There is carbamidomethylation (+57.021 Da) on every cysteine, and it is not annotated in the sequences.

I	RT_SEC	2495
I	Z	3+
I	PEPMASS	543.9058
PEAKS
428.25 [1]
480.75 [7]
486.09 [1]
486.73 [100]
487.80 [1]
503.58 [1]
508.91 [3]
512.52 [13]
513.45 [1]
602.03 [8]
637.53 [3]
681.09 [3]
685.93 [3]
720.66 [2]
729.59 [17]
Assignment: not identified

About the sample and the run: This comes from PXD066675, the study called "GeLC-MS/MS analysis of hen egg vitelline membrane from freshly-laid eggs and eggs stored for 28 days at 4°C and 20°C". Species sampled: Gallus gallus. The study asks how the proteome of the hen egg vitelline membrane changes during 28 days of egg storage at 4 °C and at 20 °C. Membranes from freshly laid eggs and from stored eggs were pooled (six pools of four eggs per condition) and analysed by label-free GeLC-MS/MS in technical triplicate. Conditions of this sample: strain: Lohmann Tradition laying hens; material: egg vitelline membrane; time: 0 days (freshly laid); treatment: none (freshly laid). The digesting enzyme was trypsin. Run on LTQ Orbitrap Velos. Fragment masses are of low resolution, good to about 0.5 m/z.